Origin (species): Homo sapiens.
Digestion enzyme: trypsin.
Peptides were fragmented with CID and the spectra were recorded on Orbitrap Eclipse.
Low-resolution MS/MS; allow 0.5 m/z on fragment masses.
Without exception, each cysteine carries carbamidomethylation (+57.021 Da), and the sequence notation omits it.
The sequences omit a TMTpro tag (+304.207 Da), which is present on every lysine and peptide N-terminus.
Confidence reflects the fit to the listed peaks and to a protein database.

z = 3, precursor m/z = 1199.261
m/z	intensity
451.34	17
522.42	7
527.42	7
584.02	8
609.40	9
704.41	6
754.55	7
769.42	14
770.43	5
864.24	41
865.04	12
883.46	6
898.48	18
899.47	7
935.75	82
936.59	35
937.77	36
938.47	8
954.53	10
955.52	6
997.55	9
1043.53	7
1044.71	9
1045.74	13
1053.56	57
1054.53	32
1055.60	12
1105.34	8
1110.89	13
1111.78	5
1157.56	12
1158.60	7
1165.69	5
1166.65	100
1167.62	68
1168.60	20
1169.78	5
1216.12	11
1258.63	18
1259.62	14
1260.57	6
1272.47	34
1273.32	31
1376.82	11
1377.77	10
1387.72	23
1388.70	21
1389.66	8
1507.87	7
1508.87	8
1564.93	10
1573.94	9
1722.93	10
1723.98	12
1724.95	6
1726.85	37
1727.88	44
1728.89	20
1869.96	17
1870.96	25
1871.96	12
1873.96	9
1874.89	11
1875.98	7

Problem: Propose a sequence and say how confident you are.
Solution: {"SGSSMEAVLPIMSQFPEIETCVECSAK": "99%"}

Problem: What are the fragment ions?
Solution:
- 1166.65: b9
- 935.75: b15^2
- 1167.62: b9 13C
- 1053.56: b8
- 1727.88: y12 13C
- 864.24: y12^2
- 1726.85: y12
- 937.77: y13^2
- 1272.47: y19^2
- 1054.53: b8 13C
- 1387.72: y9
- 1388.70: y9 13C
- 1258.63: y8
- 898.48: y5
- 1869.96: b15
- 451.34: y1
- 1259.62: y8 13C
- 769.42: y4
- 1110.89: y16^2
- 1723.98: b14 13C
- 1157.56: y7
- 1376.82: b11
- 1874.89: y13 13C
- 1722.93: b14
- 1377.77: b11 13C
- 954.53: b7
- 997.55: y6
- 1873.96: y13
- 609.40: y3
- 1508.87: b12 13C
- 1105.34: b18^2
- 584.02: b9^2
- 1507.87: b12
- 527.42: b8^2
- 899.47: y5 13C
- 1158.60: y7 13C
- 522.42: y2
- 955.52: b7 13C
- 883.46: b6
- 770.43: y4 13C

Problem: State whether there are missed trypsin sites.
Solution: Zero.

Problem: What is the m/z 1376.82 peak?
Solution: The m/z 1376.82 peak is b11, meaning the first 11 residues (SGSSMEAVLPI), charge 1+.